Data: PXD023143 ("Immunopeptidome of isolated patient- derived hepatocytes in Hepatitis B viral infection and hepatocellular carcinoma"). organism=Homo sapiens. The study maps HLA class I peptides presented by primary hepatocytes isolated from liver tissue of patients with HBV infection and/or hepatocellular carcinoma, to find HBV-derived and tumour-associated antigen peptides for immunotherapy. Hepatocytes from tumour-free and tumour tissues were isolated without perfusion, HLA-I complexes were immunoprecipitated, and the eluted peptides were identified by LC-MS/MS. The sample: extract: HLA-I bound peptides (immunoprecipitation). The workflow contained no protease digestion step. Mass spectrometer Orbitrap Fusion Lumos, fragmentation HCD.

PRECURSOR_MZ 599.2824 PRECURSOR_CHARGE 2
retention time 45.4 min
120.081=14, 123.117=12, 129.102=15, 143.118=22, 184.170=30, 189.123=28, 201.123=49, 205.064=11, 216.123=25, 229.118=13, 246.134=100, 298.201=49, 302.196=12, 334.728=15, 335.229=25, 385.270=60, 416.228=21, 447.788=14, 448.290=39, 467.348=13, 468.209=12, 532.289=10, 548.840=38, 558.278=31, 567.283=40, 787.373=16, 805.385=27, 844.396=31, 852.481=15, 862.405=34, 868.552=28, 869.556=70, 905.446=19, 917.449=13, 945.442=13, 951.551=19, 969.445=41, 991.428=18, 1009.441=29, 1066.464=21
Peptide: EVFRSGEGM(ox)GI
Match confidence: 99%
Next best: none
Calculated monoisotopic mass: 1196.5496 Da
Mass error: +0.6 ppm
Intensity explained: 37%
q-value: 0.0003
Protein match: Pyruvate carboxylase, mitochondrial (PC, P11498)
Residues: 395-405
Species: Homo sapiens
Observed mass: 1196.550 Da
Order taken from the database: E1-V2, F3-R4, S5-E7
Fragment annotation: y2 189.123, y9 969.445, b2 229.118, b4 532.289, b7 805.385, b8 862.405, b9 1009.441, b10 1066.464, y9-CH4SO 905.446, b7-H2O 787.373, b8-H2O 844.396, b9-CH4SO 945.442, b9-H2O 991.428, a2 201.123, parent-CH4SO^2 567.283, F immonium 120.081